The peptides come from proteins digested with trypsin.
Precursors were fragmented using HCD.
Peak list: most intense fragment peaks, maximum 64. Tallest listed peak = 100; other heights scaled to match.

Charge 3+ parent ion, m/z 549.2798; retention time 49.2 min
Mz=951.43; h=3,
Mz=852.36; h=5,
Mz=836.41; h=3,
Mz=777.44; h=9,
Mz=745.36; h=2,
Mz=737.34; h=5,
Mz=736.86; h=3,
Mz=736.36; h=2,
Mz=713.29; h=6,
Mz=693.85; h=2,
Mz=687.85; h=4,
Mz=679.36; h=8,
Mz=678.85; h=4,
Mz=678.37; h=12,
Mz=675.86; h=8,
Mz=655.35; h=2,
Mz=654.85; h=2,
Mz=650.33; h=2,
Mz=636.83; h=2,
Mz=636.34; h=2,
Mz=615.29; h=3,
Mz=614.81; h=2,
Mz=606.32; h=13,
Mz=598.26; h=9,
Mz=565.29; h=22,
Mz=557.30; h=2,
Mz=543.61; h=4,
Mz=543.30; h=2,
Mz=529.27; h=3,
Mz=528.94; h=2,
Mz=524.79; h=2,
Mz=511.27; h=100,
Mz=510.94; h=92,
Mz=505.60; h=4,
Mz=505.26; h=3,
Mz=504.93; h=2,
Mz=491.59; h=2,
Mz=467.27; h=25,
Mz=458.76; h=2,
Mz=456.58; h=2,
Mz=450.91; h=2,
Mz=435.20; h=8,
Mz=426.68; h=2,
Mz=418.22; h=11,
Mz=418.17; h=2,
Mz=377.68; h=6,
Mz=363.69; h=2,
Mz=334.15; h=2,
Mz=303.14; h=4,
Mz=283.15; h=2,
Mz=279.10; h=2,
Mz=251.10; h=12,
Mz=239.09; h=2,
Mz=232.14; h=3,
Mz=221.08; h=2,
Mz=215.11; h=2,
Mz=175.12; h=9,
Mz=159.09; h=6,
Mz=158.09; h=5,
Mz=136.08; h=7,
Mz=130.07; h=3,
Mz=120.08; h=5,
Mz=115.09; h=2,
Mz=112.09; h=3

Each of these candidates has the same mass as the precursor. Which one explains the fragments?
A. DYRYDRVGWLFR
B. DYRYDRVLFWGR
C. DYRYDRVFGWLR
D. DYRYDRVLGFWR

Select B (DYRYDRVLFWGR). b and y ions that find a matching peak: 11 for A, 16 for B, 11 for C and 13 for D.

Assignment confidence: confident, 99%
Assignments: 175.12 is y1 +R, 232.14 is y2 +G, 418.22 is y3 +W, 565.29 is y4 +F, 283.15 is y4^2+, 678.37 is y5 +L, 777.44 is y6 +V, 467.27 is y7^2+ +R, 524.79 is y8^2+ +D, 606.32 is y9^2+ +Y, 456.58 is y10^3+ +R, 510.94 is y11^3+ +Y, 279.10 is b2 +DY, 435.20 is b3 +R, 598.26 is b4 +Y, 713.29 is b5 +D, 614.81 is b9^2+, 736.36 is b11^2+ +WG, 158.09 is y1-NH3, 215.11 is y2-NH3, 458.76 is y7-NH3^2+, 675.86 is y10-NH3^2+, 418.17 is b3-NH3, 852.36 is b6-NH3, 426.68 is b6-NH3^2+, 951.43 is b7-NH3, 251.10 is a2, 543.61 is prec-NH3^3+, 334.15 is internal-FW, 112.09 is imm. R-NH3, 120.08 is imm. F, 136.08 is imm. Y, 159.09 is imm. W, 511.27 is y11^3+ iso1, 736.86 is b11^2+ iso1